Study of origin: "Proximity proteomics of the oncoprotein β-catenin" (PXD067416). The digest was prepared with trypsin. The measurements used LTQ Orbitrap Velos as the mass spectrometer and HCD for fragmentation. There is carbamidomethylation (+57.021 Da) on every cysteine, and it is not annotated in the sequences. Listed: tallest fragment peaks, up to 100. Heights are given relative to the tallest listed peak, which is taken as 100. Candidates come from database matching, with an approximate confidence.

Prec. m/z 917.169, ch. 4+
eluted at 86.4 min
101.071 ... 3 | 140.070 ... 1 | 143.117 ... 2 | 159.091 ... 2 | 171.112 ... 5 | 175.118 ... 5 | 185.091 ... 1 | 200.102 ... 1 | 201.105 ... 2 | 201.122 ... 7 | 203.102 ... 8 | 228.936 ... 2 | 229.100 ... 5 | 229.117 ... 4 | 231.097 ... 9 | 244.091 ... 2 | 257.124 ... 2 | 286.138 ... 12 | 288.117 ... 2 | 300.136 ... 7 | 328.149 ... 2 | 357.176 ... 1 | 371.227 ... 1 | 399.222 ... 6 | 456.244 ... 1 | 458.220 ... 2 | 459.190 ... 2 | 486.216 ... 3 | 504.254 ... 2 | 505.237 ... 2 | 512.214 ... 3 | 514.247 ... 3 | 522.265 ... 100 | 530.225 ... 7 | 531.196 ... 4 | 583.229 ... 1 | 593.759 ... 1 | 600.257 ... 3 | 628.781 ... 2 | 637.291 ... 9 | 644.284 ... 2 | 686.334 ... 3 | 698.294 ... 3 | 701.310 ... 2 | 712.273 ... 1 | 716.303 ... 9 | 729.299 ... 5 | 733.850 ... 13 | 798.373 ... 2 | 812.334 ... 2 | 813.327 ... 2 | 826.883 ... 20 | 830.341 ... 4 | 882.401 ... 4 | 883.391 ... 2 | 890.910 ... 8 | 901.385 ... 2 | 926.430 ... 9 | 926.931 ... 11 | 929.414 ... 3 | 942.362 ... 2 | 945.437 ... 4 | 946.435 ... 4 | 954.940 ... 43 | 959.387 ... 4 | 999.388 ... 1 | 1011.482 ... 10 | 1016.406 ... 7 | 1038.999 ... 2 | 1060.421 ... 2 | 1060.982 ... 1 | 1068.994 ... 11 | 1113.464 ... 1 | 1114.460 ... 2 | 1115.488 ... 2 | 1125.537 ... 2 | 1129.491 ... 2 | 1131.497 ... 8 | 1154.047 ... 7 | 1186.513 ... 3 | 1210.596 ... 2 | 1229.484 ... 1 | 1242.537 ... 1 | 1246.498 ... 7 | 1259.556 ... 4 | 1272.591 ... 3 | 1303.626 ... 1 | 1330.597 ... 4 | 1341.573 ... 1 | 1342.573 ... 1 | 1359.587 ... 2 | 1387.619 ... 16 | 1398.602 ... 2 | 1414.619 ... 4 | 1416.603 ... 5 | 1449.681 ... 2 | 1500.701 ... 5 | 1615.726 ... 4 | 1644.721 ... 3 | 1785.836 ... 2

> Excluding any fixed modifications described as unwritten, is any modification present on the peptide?
The answer is no.

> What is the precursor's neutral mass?
Using (m/z − 1.00728) × 4, the mass is 3664.647 Da.

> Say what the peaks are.
175.118 y_1+ +R | 522.265 y_4+ +PSY | 637.291 y_5+ +D | 628.781 y_10++ | 733.850 y_12++ +PL | 798.373 y_13++ +E | 826.883 y_14++ +G | 890.910 y_15++ +Q | 926.430 y_16++ +A | 954.940 y_17++ +G | 1011.482 y_18++ +I | 1068.994 y_19++ +D | 1125.537 y_20++ +L | 1154.047 y_21++ +G | 1210.596 y_22++ +L | 1303.626 y_24++ +AD | 231.097 b_2+ +TE | 328.149 b_3+ +P | 459.190 b_4+ +M | 530.225 b_5+ +A | 716.303 b_6+ +W | 830.341 b_7+ +N | 959.387 b_8+ +E | 1246.498 b_11+ +TAD | 1359.587 b_12+ +L | 1416.603 b_13+ +G | 1644.721 b_15+ +LD | 504.254 y_4-H2O+ | 505.237 y_4-NH3+ | 1449.681 y_12-NH3+ | 882.401 y_15-NH3++ | 946.435 y_17-NH3++ | 512.214 b_5-H2O+ | 698.294 b_6-H2O+ | 812.334 b_7-H2O+ | 813.327 b_7-NH3+ | 942.362 b_8-NH3+ | 1113.464 b_10-H2O+ | 1341.573 b_12-H2O+ | 1398.602 b_13-H2O+ | 203.102 a_2+ | 143.117 int LG-CO | 171.112 int LG | 185.091 int PS | 200.102 int AQ | 201.105 int PM-CO | 201.122 int DL-CO | 229.100 int PM | 229.117 int DL | 244.091 int NE | 257.124 int GAQ | 286.138 int DLG | 288.117 int TAD | 300.136 int PMA | 357.176 int ADLG | 399.222 int DLGL | 486.216 int PMAW | 600.257 int PMAWN | 729.299 int PMAWNE | 101.071 immonium Q | 159.091 immonium W | 926.931 y_16++ M+1 | 1114.460 b_10-H2O+ M+1 | 1342.573 b_12-H2O+ M+1

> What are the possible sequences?
TEPMAWNETADLGLDIGAQGEPLGYRQDDPSYR
Confidence: very likely, 90%
Next best: -

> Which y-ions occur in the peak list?
y1, y4, y5, y10, y12, y13, y14, y15, y16, y17, y18, y19, y20, y21, y22 and y24.

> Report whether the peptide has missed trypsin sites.
Missed after R26; count 1.

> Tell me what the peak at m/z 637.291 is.
The peak at m/z 637.291 belongs to y_5+, i.e. the last 5 residues (DPSYR), charge 1+.

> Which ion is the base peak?
m/z 522.265 is assigned as y_4+, that is, the last 4 residues (PSYR), charge 1+.